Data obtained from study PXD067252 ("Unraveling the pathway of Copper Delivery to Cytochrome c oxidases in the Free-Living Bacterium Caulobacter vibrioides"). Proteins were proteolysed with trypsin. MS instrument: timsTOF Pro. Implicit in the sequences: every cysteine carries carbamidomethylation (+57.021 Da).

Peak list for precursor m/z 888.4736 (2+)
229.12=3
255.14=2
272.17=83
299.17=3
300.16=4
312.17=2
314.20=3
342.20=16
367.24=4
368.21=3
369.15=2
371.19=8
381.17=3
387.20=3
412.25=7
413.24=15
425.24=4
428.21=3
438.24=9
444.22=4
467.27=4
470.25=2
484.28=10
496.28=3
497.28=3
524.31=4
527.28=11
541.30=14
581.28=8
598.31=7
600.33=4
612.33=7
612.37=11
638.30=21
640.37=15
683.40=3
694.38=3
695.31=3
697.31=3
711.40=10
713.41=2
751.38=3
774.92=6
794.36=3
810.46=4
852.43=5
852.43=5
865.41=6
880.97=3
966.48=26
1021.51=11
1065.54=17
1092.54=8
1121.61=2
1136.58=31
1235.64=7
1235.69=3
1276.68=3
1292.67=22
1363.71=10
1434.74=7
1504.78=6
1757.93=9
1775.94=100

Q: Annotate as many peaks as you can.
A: b2 (229.12), y2-NH3 (255.14), y2 (272.17), internal AAGV (299.17), internal DLA (300.16), a3 (314.20), b3 (342.20), internal DLAA (371.19), y3 (387.20), b4 (413.24), y4 (444.22), b5 (484.28), b6 (541.30), y5 (581.28), a7 (612.37), y6 (638.30), b7 (640.37), b8 (711.40), y7 (751.38), b9 (810.46), y8 (852.43), y9 (966.48), y10 (1065.54), b12-NH3 (1121.61), y11 (1136.58), y12 (1235.64), y13 (1292.67), y14 (1363.71), y15 (1434.74), b16 (1504.78), precursor (1775.94)

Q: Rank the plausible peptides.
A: LDLAAGVAVNTLGHGDPR (0.99)

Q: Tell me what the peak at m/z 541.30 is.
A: The ion b6 gives the peak at m/z 541.30; it corresponds to the first 6 residues (LDLAAG), charge 1+.